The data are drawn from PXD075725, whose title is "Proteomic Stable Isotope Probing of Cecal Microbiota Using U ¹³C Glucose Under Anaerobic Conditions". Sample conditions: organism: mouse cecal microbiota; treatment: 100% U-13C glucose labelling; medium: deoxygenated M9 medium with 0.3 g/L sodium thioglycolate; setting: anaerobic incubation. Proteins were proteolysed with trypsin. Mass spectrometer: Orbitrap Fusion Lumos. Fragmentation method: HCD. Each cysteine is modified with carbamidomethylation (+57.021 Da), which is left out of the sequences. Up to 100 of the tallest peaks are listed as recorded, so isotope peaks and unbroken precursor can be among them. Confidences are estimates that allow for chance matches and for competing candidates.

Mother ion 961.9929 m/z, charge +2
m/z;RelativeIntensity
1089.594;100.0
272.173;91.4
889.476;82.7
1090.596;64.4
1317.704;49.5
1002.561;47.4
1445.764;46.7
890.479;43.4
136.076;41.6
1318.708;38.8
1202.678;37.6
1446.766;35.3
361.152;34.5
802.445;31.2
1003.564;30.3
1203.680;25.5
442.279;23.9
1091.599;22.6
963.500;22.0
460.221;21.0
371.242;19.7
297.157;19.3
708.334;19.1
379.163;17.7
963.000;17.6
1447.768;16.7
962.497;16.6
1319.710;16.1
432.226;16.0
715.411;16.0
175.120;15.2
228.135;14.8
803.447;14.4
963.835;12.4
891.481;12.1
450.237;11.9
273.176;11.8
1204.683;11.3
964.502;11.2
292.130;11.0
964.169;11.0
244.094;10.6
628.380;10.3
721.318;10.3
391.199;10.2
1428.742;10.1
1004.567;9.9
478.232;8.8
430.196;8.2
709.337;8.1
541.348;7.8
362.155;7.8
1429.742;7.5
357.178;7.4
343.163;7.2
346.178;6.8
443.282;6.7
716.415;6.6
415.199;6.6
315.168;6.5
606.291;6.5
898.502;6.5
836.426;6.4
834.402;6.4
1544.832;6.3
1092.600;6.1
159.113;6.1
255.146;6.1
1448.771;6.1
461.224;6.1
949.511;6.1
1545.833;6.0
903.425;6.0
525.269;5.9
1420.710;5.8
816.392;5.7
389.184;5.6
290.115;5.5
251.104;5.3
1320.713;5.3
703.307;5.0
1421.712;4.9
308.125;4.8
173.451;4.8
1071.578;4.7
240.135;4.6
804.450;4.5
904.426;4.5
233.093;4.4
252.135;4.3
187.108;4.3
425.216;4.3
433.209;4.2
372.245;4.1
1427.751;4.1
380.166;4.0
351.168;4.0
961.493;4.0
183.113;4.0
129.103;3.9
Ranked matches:
- AGYSVQDLSLSSSSVAVPR	near certain
Modified residues: none | Molecular formula: C82H135N23O30 | Monoisotopic mass: 1921.9745 Da | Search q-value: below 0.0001 | Observed mass: 1921.971 Da
Annotated peaks: y1 at 175.120; y2 at 272.173; y3 at 371.242; y4 at 442.279; y5 at 541.348; y6 at 628.380; y7 at 715.411; y8 at 802.445; y9 at 889.476; y10 at 1002.561; y11 at 1089.594; y12 at 1202.678; y13 at 1317.704; y14 at 1445.764; y15 at 1544.832; b3 at 292.130; b4 at 379.163; b5 at 478.232; b6 at 606.291; b7 at 721.318; b8 at 834.402; y2-NH3 at 255.146; y11-H2O at 1071.578; y14-H2O at 1427.751; y14-NH3 at 1428.742; b4-H2O at 361.152; b5-H2O at 460.221; b7-H2O at 703.307; b8-H2O at 816.392; b9-H2O at 903.425; a4 at 351.168; a5 at 450.237; int SV-CO at 159.113; int SV at 187.108; int VQ at 228.135; int YS-H2O at 233.093; int QD at 244.094; int YS at 251.104; int GYS-H2O at 290.115; int SVQ-H2O at 297.157; int GYS at 308.125; int SVQ at 315.168; int VQD at 343.163; int QDL at 357.178; int SVQD at 430.196; imm. Y at 136.076; y2 M+1 at 273.176; b4-H2O M+1 at 362.155; y3 M+1 at 372.245; b4 M+1 at 380.166; y4 M+1 at 443.282; b5-H2O M+1 at 461.224; y7 M+1 at 716.415; y8 M+1 at 803.447; y8 M+2 at 804.450; y9 M+1 at 890.479; y9 M+2 at 891.481; b9-H2O M+1 at 904.426; y10 M+1 at 1003.564; y10 M+2 at 1004.567; y11 M+1 at 1090.596; y11 M+2 at 1091.599; y11 M+3 at 1092.600; y12 M+1 at 1203.680; y12 M+2 at 1204.683; y13 M+1 at 1318.708; y13 M+2 at 1319.710; y13 M+3 at 1320.713; y14-NH3 M+1 at 1429.742; y14 M+1 at 1446.766; y14 M+2 at 1447.768; y14 M+3 at 1448.771; y15 M+1 at 1545.833